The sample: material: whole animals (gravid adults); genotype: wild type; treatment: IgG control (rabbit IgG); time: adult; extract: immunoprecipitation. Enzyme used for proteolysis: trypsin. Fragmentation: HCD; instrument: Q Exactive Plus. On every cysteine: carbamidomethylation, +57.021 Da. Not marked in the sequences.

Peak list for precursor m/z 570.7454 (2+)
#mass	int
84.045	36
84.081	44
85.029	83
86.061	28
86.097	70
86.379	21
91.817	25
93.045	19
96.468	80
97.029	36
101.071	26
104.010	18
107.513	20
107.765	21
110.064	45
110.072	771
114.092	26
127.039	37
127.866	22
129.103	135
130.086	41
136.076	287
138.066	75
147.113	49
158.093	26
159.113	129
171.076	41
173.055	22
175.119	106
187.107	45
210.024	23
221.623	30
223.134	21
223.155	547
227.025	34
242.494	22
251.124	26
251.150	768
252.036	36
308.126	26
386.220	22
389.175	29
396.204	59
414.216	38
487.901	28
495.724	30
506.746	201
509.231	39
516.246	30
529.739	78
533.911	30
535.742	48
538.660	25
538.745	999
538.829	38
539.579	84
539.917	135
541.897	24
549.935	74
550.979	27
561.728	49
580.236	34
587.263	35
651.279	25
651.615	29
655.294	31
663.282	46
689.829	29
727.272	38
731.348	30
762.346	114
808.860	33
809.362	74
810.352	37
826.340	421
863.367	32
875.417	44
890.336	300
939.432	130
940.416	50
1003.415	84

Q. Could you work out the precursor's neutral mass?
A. By the relation M = (m/z − 1.00728) × 2, M is 1139.476 Da.

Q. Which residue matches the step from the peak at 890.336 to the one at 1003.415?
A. Gap of 113.079 observed, consistent with residue mass 113.084 for leucine or isoleucine (L/I).

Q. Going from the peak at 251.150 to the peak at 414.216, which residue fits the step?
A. That is a gap of 163.066, so it matches tyrosine (Y) (residue mass 163.063).

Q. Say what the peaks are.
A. 175.119: y1 +R | 580.236: y4 +EM(+15.99)E | 727.272: y5 +M(+15.99) | 890.336: y6 +Y | 1003.415: y7 +L | 251.150: b2 +HL | 414.216: b3 +Y | 158.093: y1-17 | 826.340: y6-64 | 396.204: b3-18 | 223.155: a2 | 386.220: a3 | 538.745: parent-64^2 | 84.045: immonium E-18 | 86.097: immonium L/I | 110.072: immonium H | 136.076: immonium Y

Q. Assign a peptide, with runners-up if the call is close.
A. HLYM(+15.99)EM(+15.99)ER, high

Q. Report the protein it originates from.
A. Large ribosomal subunit protein uL6 (WBGene00118108, A0A2A6CIB3, Pristionchus pacificus), residues 48 to 55 (not unique: other genes encoding it, 2).

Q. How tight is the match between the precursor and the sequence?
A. That is an error of +2.0 ppm, since the calculated m/z is 570.7443.

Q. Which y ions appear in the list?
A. y1, y4, y5, y6 and y7.